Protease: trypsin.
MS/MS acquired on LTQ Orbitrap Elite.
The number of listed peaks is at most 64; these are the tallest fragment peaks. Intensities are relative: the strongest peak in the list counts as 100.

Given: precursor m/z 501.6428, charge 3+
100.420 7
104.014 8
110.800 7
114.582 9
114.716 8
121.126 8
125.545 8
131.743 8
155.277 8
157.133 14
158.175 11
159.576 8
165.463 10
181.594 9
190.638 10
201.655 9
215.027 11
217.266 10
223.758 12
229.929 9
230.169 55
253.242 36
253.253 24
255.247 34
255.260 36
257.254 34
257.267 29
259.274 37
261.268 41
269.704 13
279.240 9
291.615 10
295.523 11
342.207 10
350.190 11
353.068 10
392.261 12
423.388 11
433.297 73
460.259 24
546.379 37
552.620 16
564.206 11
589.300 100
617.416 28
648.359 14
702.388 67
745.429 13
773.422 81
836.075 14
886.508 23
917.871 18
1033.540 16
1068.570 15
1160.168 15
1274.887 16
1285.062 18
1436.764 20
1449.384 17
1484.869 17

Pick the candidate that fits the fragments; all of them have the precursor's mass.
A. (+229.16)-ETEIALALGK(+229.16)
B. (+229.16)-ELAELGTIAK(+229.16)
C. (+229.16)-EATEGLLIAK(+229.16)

(A)

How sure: near certain
Interpreted peaks: 589.300 -> b3, 773.422 -> b5, 433.297 -> y2, 702.388 -> b4, 230.169 -> cleaved tag, 546.379 -> y3, 617.416 -> y4, 460.259 -> b2, 886.508 -> b6, 745.429 -> a5